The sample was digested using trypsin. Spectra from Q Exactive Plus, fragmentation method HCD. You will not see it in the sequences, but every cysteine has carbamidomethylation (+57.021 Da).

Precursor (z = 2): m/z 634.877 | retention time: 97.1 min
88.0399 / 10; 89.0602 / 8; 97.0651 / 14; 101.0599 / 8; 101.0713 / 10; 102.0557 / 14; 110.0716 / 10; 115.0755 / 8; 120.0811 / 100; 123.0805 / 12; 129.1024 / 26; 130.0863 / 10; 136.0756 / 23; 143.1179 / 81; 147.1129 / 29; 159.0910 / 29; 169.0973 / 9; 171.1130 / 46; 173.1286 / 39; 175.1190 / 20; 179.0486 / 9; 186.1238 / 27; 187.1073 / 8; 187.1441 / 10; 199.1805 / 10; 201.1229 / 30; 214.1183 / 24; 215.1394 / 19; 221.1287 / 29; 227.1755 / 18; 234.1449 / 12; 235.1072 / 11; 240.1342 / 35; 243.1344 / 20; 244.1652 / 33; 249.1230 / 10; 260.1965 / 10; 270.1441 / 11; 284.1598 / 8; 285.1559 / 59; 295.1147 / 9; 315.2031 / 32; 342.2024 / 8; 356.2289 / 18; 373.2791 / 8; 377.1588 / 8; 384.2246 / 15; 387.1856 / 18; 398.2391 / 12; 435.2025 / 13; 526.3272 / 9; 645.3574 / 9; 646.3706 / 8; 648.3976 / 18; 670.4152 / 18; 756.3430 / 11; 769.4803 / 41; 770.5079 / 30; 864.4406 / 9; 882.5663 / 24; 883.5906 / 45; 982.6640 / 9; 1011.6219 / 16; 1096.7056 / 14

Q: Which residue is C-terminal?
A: That is lysine (K).

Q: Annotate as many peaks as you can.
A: 147.1129 is y1, 244.1652 is y2, 315.2031 is y3, 670.4152 is y6, 769.4803 is y7, 882.5663 is y8, 1011.6219 is y9, 387.1856 is b4, 129.1024 is y1-18, 130.0863 is y1-17, 240.1342 is b3-18, 102.0557 is immonium E

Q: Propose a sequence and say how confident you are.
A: GSLEIVELLAPK
Certainty: 99%
Looks chimeric with: AVNVINGLLLLK/2 at m/z 633.91, with 171.1130 is b2, 260.1965 is y2, 285.1559 is b3, 373.2791 is y3, 384.2246 is b4, 982.6640 is y9, 1096.7056 is y10